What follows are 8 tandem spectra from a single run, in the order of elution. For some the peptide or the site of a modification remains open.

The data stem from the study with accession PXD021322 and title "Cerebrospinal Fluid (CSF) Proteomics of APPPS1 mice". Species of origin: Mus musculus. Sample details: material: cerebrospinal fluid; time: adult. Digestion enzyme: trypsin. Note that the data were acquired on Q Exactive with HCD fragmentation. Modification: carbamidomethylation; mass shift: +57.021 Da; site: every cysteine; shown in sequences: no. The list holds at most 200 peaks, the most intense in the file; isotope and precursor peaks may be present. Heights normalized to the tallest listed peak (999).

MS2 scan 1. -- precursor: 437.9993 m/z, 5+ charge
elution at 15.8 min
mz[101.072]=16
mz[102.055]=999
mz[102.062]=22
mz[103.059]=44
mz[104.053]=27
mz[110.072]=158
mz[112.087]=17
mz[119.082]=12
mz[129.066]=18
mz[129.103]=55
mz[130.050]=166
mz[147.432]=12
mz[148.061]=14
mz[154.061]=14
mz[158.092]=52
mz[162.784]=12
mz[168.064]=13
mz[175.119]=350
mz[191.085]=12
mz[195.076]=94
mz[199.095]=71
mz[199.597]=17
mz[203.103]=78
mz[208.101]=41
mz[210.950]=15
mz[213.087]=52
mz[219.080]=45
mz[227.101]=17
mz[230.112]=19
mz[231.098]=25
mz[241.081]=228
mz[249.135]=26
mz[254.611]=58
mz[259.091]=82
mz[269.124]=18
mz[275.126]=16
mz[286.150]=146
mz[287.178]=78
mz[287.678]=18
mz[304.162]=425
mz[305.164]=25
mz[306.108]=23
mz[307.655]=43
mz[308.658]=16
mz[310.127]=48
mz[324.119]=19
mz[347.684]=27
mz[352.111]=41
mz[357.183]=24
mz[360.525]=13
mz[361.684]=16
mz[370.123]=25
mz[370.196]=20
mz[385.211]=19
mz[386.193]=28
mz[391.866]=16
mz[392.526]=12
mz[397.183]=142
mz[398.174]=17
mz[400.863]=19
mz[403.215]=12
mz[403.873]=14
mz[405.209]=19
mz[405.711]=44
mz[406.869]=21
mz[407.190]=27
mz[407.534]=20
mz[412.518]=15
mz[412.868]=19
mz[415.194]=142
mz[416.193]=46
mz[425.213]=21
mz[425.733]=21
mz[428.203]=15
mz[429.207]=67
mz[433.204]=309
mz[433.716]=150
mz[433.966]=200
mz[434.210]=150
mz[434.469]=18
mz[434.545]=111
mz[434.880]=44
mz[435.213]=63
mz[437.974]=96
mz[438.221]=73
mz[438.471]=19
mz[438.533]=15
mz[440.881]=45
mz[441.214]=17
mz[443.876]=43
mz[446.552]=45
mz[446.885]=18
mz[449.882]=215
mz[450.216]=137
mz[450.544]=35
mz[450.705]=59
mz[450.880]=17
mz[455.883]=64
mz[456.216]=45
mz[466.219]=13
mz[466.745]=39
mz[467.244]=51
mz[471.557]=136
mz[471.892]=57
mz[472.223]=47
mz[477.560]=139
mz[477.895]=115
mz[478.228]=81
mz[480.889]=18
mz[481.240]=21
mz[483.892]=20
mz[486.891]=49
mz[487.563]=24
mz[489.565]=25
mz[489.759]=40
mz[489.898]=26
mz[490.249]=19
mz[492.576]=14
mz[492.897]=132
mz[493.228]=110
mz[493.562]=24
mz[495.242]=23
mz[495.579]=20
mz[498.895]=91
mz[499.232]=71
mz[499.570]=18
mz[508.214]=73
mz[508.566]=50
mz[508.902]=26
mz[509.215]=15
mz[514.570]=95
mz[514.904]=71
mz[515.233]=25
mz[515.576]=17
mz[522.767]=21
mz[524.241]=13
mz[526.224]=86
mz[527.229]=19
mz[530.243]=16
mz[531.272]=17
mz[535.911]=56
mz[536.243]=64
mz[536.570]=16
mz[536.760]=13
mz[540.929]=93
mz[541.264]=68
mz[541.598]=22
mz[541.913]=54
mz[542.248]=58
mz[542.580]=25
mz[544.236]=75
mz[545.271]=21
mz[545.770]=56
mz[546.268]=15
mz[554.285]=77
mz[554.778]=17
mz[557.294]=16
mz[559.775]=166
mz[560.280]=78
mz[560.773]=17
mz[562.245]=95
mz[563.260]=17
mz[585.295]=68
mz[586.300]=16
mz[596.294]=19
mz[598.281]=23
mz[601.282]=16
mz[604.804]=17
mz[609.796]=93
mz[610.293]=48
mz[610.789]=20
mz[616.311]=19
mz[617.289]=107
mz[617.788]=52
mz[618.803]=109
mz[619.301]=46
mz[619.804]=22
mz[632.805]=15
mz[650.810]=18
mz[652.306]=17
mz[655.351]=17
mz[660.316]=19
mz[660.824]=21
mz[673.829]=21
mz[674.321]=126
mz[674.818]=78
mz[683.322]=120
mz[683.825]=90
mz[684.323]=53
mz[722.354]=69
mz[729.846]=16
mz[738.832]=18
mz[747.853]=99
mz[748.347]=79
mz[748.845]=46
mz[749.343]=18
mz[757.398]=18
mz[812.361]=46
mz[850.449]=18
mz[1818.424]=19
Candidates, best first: {"GRELEHKQEEEEEEEER as its M+1 isotope": "high, 99%"}
PTMs: none
Monoisotopic mass: 2183.9567 Da
Share of listed intensity explained: 43%
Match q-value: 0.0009
Source protein: Chromogranin-A (Chga, P26339)
Order taken from the database: G1-E5
Identified fragments: imm. Q = 101.072, imm. E = 102.055, imm. E iso1 = 103.059, imm. H = 110.072, imm. R-NH3 = 112.087, y1-NH3 = 158.092, y1 = 175.119, y3-H2O(2+) = 208.101, y2-H2O = 286.150, y2 = 304.162, y2 iso1 = 305.164, b6(2+) = 361.684, b10(3+) = 412.868, y3-H2O = 415.194, b7(2+) = 425.733, y3 = 433.204, y3 iso1 = 434.210, b11(3+) = 455.883, b11(3+) iso1 = 456.216, b8-NH3(2+) = 481.240, b8(2+) = 489.759, b12(3+) = 498.895, b12(3+) iso1 = 499.232, b12(3+) iso2 = 499.570, b13(3+) = 541.913, b13(3+) iso1 = 542.248, b13(3+) iso2 = 542.580, y4-H2O = 544.236, b9-H2O(2+) = 545.271, b9-NH3(2+) = 545.770, b9-NH3(2+) iso1 = 546.268, b9(2+) = 554.285, y4 = 562.245, b5 = 585.295, b5 iso1 = 586.300, b10-H2O(2+) = 609.796, b10-H2O(2+) iso1 = 610.293, b10-H2O(2+) iso2 = 610.789, b10(2+) = 618.803, b10(2+) iso1 = 619.301, b10(2+) iso2 = 619.804, b11-H2O(2+) = 674.321, b11-H2O(2+) iso1 = 674.818, b11(2+) = 683.322, b11(2+) iso1 = 683.825, b11(2+) iso2 = 684.323, b6 = 722.354, b12-H2O(2+) = 738.832, b12(2+) = 747.853, b13(2+) = 812.361, b7 = 850.449

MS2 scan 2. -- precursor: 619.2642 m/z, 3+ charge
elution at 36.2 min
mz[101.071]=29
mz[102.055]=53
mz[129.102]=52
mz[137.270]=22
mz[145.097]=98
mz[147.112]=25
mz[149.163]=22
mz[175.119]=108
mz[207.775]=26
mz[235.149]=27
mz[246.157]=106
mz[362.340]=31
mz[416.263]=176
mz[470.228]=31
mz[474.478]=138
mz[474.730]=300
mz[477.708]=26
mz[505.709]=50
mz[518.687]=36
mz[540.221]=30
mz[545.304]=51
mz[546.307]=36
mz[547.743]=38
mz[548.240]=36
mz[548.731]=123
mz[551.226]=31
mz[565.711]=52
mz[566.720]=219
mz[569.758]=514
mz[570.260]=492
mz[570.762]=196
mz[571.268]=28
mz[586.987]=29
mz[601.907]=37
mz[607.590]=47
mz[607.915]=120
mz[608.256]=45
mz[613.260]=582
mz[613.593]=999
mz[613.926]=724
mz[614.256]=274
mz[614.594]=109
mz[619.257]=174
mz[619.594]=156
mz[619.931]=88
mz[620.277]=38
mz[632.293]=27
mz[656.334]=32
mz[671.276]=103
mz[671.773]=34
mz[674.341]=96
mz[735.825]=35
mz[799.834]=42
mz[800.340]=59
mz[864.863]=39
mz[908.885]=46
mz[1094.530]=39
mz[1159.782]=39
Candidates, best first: {"QEEKEEEEEEEAVAR + a sodium ion in place of a proton (+21.982 Da) (site open)": "fairly high, 90%"}
Source protein: Chromogranin-A (Chga, P26339)
Identified fragments: a1 = 101.071, imm. E = 102.055, y1 = 175.119, y2 = 246.157, y4 = 416.263, y8(2+) = 477.708, b8-NH3(2+) = 518.687, y5 = 545.304, y5 iso1 = 546.307, parent-H2O(3+) = 613.260, parent-NH3(3+) = 613.593, parent-NH3(3+) iso1 = 613.926, parent-NH3(3+) iso2 = 614.256, parent-NH3(3+) iso3 = 614.594, y6-H2O = 656.334, y11(2+) = 671.276, y11(2+) iso1 = 671.773, y6 = 674.341, y13(2+) = 799.834, y13(2+) iso1 = 800.340

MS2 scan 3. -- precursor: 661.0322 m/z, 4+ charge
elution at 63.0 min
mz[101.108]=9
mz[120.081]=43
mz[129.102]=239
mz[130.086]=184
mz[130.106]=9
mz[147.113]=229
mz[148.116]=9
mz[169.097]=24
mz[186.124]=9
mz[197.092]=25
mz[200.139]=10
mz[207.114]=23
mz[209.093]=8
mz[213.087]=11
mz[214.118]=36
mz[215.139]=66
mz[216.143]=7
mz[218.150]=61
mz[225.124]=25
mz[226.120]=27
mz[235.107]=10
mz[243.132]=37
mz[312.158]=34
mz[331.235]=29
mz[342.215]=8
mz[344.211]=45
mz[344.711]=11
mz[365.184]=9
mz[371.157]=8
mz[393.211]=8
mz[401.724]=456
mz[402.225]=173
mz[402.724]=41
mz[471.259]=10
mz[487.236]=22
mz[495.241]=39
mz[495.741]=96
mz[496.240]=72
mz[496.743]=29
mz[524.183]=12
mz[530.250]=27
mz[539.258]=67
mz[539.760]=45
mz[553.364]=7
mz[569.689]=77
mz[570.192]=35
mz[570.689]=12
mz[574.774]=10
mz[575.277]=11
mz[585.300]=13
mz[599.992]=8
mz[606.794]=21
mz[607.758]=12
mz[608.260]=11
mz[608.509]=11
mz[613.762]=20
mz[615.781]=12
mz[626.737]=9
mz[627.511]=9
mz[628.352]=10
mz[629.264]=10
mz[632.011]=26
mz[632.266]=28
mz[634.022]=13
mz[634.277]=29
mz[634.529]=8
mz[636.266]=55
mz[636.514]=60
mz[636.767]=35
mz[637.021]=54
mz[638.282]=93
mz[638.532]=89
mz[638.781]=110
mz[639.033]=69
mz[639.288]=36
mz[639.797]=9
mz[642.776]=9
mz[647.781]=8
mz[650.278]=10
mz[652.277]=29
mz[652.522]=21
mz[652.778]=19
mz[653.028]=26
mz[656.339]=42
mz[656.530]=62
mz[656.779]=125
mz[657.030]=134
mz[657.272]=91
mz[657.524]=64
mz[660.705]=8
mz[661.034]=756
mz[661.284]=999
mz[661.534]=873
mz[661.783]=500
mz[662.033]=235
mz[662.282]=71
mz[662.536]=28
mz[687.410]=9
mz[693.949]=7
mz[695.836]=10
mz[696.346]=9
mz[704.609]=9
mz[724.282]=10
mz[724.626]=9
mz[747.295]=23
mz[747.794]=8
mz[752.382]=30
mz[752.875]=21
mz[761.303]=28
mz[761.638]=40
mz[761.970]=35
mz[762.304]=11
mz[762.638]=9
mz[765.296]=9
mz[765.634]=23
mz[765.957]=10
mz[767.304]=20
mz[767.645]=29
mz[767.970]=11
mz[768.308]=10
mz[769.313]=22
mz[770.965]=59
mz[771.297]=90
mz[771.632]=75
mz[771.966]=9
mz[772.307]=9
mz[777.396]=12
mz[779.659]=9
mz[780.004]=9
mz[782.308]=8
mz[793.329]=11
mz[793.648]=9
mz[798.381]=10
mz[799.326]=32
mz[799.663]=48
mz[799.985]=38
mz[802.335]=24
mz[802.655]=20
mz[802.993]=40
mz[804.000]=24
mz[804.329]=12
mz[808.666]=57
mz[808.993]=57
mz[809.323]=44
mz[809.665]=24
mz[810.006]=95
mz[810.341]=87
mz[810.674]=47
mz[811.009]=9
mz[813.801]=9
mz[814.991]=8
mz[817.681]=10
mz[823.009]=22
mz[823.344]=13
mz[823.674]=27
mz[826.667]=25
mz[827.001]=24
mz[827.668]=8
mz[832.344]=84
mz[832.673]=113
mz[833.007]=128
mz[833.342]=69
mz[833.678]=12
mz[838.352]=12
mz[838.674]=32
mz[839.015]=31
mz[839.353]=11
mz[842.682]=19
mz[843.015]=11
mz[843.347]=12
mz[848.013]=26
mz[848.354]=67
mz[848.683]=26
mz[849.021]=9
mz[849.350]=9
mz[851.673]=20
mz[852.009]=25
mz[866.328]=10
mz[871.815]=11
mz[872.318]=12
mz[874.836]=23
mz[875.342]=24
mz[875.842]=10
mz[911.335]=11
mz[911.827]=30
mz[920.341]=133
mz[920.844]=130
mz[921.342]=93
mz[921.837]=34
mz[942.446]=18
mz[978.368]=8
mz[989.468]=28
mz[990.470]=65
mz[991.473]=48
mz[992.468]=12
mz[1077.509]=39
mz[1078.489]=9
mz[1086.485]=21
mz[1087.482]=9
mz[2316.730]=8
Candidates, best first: {"VNKECCHGDLLECADDRAELAK with a calcium ion in place of two protons (+37.947 Da); the site is not settled": "fairly high, 90%"}
Source protein: Albumin (Alb, P07724)
Identified fragments: imm. K = 101.108, y1-H2O = 129.102, y1-NH3 = 130.086, y1-H2O iso1 = 130.106, y1 = 147.113, y1 iso1 = 148.116, a2 = 186.124, b2-NH3 = 197.092, y2-H2O = 200.139, b2 = 214.118, LE-CO internal = 215.139, LE-CO internal iso1 = 216.143, y2 = 218.150, LE-H2O internal = 225.124, LE internal = 243.132, y3 = 331.235, b3 = 342.215, y6(2+) = 344.211, y6(2+) iso1 = 344.711, y7-NH3(2+) = 393.211, y7(2+) = 401.724, y7(2+) iso1 = 402.225, y7(2+) iso2 = 402.724, b4 = 471.259, b9(2+) = 569.689, b9(2+) iso1 = 570.192, b9(2+) iso2 = 570.689, y10(2+) = 574.774, y10(2+) iso1 = 575.277, y20(4+) = 607.758, y21(4+) = 636.266, y21(4+) iso1 = 636.514, y21(4+) iso2 = 636.767, y21(4+) iso3 = 637.021, parent-H2O(4+) = 656.530, parent-NH3(4+) = 656.779, parent-NH3(4+) iso1 = 657.030, parent(4+) = 661.034, parent(4+) iso1 = 661.284, parent(4+) iso2 = 661.534, parent(4+) iso3 = 661.783, y6 = 687.410, y12(2+) = 695.836, b12(2+) = 747.295, b12(2+) iso1 = 747.794, y13(2+) = 752.382, y19(3+) = 767.304, y19(3+) iso1 = 767.645, b19(3+) = 770.965, b19(3+) iso1 = 771.297, b19(3+) iso2 = 771.632, b19(3+) iso3 = 771.966, b20(3+) = 808.666, b20(3+) iso1 = 808.993, b20(3+) iso2 = 809.323, y20(3+) = 810.006, y20(3+) iso1 = 810.341, y20(3+) iso2 = 810.674, y20(3+) iso3 = 811.009, b21(3+) = 832.344, b21(3+) iso1 = 832.673, b21(3+) iso2 = 833.007, b21(3+) iso3 = 833.342, y21(3+) = 848.013, y21(3+) iso1 = 848.354, y21(3+) iso2 = 848.683, y21(3+) iso3 = 849.021, b15-NH3(2+) = 911.827, b15(2+) = 920.341, b15(2+) iso1 = 920.844, b15(2+) iso2 = 921.342, b15(2+) iso3 = 921.837

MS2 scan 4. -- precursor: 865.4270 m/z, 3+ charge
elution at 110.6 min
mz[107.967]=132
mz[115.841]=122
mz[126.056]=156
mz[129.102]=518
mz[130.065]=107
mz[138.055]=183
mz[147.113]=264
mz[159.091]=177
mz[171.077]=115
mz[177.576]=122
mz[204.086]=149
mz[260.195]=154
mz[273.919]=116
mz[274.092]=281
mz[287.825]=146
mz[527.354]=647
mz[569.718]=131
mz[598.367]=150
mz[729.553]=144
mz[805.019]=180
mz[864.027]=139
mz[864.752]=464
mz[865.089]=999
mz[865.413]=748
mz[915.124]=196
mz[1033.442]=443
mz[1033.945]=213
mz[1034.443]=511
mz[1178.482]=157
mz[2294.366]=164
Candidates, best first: {"RLSQLGGFSWDNCDEGKDPAVIK as its M+2 isotope": "low, 60%"}
Identified fragments: y1-H2O = 129.102, y1 = 147.113, imm. W = 159.091, y2 = 260.195, y5 = 527.354, b5 = 598.367, parent(3+) = 864.752, parent(3+) iso1 = 865.089, b18(2+) = 1033.442, b18(2+) iso1 = 1033.945, b18(2+) iso2 = 1034.443

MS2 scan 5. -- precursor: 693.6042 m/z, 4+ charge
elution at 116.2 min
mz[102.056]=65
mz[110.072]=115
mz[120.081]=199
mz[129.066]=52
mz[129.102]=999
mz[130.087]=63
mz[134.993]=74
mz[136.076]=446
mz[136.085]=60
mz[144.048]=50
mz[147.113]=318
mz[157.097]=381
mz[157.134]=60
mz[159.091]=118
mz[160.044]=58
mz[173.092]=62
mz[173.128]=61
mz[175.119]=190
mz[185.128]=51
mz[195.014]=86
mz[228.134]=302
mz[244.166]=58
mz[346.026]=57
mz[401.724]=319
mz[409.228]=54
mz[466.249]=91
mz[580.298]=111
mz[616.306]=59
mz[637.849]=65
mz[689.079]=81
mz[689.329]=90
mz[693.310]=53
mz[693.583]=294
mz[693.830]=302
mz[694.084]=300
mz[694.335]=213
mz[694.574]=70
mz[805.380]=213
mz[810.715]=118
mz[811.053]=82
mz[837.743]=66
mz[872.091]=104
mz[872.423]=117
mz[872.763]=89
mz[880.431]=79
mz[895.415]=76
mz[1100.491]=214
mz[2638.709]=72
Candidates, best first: {"GVALADFNRDGKVDIVYGNWNGPHR as its M+1 isotope": "fairly high, 90%"}
PTMs: none
Monoisotopic mass: 2769.3735 Da
Share of listed intensity explained: 56%
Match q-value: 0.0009
Source protein: Cartilage acidic protein 1 (Crtac1, Q8R555)
Order taken from the database: G1-V2, A5-V16, Y17-G18, N19-W20, P23-H24
Identified fragments: imm. H = 110.072, imm. F = 120.081, a2 = 129.102, imm. Y = 136.076, b2 = 157.097, AL-CO internal = 157.134, imm. W = 159.091, y1 = 175.119, AL internal = 185.128, b3 = 228.134, y3 = 409.228, y4 = 466.249, y5 = 580.298, parent-NH3(4+) = 689.079, parent-NH3(4+) iso1 = 689.329, y21(3+) = 810.715, y21(3+) iso1 = 811.053, y23(3+) = 872.091, y23(3+) iso1 = 872.423, y23(3+) iso2 = 872.763, y7 = 880.431, y9 = 1100.491

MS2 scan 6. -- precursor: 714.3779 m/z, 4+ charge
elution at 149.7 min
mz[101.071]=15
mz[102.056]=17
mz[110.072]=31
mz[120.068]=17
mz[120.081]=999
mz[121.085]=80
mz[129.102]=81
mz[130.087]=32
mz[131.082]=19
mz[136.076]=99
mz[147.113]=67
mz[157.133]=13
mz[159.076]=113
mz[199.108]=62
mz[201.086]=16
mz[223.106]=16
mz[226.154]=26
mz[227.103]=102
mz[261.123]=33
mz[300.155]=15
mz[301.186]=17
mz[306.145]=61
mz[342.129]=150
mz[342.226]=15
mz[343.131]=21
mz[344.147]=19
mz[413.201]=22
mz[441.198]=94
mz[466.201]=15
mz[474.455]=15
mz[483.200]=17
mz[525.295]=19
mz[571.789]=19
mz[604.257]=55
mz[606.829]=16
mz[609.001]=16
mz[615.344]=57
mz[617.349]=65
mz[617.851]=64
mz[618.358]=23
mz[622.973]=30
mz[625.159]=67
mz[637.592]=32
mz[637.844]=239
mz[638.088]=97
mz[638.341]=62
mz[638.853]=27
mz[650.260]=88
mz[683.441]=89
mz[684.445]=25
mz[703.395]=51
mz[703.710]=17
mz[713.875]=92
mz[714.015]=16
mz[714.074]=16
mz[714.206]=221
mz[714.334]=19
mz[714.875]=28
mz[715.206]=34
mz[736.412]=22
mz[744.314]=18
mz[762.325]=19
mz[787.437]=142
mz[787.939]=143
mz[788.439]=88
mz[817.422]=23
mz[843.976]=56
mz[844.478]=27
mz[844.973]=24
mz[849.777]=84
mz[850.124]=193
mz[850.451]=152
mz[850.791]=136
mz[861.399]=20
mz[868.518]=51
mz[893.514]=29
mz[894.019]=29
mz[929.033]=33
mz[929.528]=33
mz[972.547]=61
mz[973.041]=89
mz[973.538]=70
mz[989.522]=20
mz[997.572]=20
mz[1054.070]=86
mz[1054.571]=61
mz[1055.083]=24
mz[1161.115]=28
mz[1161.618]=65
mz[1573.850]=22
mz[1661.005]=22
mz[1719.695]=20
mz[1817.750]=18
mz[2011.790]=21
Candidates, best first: {"TGFPEDVYSAVLPKDVHEGQPLLNVK as its M+2 isotope": "high, 99%"}
PTMs: none
Monoisotopic mass: 2851.4756 Da
Share of listed intensity explained: 70%
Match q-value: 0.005
Source protein: Cadherin-2 (Cdh2, P15116)
Order taken from the database: T1-G2, D6-V7, P13-D15, V16-H17, G19-Q20, P21-V25
Identified fragments: imm. Q = 101.071, imm. E = 102.056, imm. H = 110.072, imm. F = 120.081, imm. F iso1 = 121.085, y1-H2O = 129.102, y1-NH3 = 130.087, a2 = 131.082, imm. Y = 136.076, y1 = 147.113, b2 = 159.076, PE-CO internal = 199.108, PK internal = 226.154, PE internal = 227.103, b3 = 306.145, PED internal = 342.129, y6(2+) = 342.226, PED internal iso1 = 343.131, EDV internal = 344.147, PEDV internal = 441.198, y14(3+) = 525.295, PEDVY internal = 604.257, y11(2+) = 617.349, y11(2+) iso1 = 617.851, y11(2+) iso2 = 618.358, y23(4+) = 637.592, y23(4+) iso1 = 637.844, y6 = 683.441, y6 iso1 = 684.445, parent(4+) = 713.875, y14(2+) = 787.437, y14(2+) iso1 = 787.939, y14(2+) iso2 = 788.439, y22(3+) = 817.422, y15(2+) = 843.976, y15(2+) iso1 = 844.478, y15(2+) iso2 = 844.973, y23(3+) = 849.777, y8 = 868.518, y16(2+) = 893.514, y16(2+) iso1 = 894.019, y17(2+) = 929.033, y17(2+) iso1 = 929.528, y18(2+) = 972.547, y18(2+) iso1 = 973.041, y18(2+) iso2 = 973.538, y9 = 997.572, y19(2+) = 1054.070, y19(2+) iso1 = 1054.571, y21(2+) = 1161.115, y21(2+) iso1 = 1161.618, y14 = 1573.850

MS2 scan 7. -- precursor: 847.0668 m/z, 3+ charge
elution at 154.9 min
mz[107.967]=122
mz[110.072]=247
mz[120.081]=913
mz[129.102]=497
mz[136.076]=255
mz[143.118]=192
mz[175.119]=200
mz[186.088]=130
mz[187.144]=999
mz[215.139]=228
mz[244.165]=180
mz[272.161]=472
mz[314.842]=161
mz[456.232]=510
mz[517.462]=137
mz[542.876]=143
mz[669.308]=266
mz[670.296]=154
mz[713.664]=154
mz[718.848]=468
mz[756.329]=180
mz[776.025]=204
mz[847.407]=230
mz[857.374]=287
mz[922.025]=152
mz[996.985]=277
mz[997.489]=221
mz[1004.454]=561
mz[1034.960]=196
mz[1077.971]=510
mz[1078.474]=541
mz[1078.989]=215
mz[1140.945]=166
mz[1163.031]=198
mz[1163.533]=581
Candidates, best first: {"TLGISPFHEFADVVFTANDSGHR, carrying a sodium ion in place of a proton (+21.982 Da) at an undetermined site": "fairly high, 90%"}
Source protein: Transthyretin (Ttr, P07309)
Identified fragments: imm. H = 110.072, imm. F = 120.081, y1 = 175.119, AN internal = 186.088, a2 = 187.144, b2 = 215.139, a3 = 244.165, b3 = 272.161, y4 = 456.232, b12(2+) = 669.308, y12(2+) = 670.296, b13(2+) = 718.848, y7 = 756.329, y8 = 857.374, y9 = 1004.454, y19(2+) = 1077.971, y19(2+) iso1 = 1078.474, y21(2+) = 1163.031

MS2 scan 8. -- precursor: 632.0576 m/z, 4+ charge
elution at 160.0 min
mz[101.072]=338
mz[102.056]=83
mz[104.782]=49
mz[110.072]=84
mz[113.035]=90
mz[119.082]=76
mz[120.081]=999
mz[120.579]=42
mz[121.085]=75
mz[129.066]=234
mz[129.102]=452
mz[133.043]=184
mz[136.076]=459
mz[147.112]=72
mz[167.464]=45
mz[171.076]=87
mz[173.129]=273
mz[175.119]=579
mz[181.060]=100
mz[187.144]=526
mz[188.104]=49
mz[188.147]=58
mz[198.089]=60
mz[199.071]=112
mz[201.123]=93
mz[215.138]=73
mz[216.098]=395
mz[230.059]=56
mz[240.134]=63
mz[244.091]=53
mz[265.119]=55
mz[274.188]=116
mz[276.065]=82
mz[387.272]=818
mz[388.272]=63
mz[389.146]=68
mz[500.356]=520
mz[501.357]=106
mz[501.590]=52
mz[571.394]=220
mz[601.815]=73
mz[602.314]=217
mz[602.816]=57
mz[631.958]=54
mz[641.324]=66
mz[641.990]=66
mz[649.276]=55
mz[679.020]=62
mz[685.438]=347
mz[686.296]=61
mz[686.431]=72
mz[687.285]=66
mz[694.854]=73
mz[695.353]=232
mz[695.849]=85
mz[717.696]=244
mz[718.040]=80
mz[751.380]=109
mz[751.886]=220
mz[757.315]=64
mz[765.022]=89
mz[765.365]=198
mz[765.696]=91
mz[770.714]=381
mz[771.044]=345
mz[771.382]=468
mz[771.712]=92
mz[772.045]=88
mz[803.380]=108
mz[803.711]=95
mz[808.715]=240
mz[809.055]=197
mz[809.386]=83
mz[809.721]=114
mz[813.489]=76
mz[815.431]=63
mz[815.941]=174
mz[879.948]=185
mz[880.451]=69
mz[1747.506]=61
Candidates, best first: {"TNCDLYEKLGEYGFQNAILVR with a sodium ion in place of a proton (+21.982 Da) (unlocalised)": "fairly high, 90%"}
Source protein: Albumin (Alb, P07724)
Identified fragments: imm. Q = 101.072, imm. E = 102.056, imm. F = 120.081, imm. F iso1 = 121.085, imm. C(cam) = 133.043, imm. Y = 136.076, y1 = 175.119, a2 = 188.104, b2-H2O = 198.089, b2-NH3 = 199.071, b2 = 216.098, y2 = 274.188, CD internal = 276.065, y3 = 387.272, y3 iso1 = 388.272, CDL internal = 389.146, y4 = 500.356, y4 iso1 = 501.357, y5 = 571.394, y16(3+) = 641.324, y17(3+) = 679.020, y6 = 685.438, y12(2+) = 694.854, y13(2+) = 751.380, y19(3+) = 770.714, y19(3+) iso1 = 771.044, y19(3+) iso2 = 771.382, y19(3+) iso3 = 771.712, y20(3+) = 808.715, y20(3+) iso1 = 809.055, y20(3+) iso2 = 809.386, y20(3+) iso3 = 809.721, y7 = 813.489, y14(2+) = 815.431, y15(2+) = 879.948, y15(2+) iso1 = 880.451